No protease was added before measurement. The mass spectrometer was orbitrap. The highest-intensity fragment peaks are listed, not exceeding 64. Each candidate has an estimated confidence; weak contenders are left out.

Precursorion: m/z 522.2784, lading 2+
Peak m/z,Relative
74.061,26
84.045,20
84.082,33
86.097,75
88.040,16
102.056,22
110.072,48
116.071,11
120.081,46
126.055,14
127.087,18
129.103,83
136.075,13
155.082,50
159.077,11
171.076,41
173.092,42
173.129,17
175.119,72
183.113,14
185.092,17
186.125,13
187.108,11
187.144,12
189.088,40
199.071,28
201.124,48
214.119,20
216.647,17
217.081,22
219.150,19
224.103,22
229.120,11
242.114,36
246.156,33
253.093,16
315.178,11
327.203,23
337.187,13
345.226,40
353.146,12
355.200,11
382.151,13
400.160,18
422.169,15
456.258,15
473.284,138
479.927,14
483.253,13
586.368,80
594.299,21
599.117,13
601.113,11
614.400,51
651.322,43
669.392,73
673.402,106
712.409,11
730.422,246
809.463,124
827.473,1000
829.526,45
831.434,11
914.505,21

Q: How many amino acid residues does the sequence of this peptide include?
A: Residues: 10.

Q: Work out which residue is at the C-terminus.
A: Arginine, R.

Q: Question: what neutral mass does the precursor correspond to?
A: Taking the proton mass 1.00728 off the m/z and then multiplying by 2 gives 1042.542 Da.

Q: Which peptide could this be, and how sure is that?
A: ESPGSIQVAR
Match probability: 0.99

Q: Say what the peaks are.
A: 84.045 = imm E-H2O, 86.097 = imm L/I, 102.056 = a1, 127.087 = internal-PG-CO, 155.082 = internal-PG, 173.129 = internal-SI-CO, 175.119 = y1, 183.113 = internal-SI-H2O, 185.092 = internal-SP, 189.088 = a2, 199.071 = b2-H2O, 201.124 = internal-SI, 217.081 = b2, 224.103 = internal-SPG-H2O, 242.114 = internal-SPG, 246.156 = y2, 345.226 = y3, 353.146 = b4-H2O, 355.200 = internal-PGSI, 456.258 = y4-NH3, 473.284 = y4, 483.253 = internal-PGSIQ, 586.368 = y5, 673.402 = y6, 712.409 = y7-H2O, 730.422 = y7, 809.463 = y8-H2O, 827.473 = y8, 914.505 = y9

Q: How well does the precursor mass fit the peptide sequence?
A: The calculated m/z comes out at 522.2776, for an error of +1.5 ppm.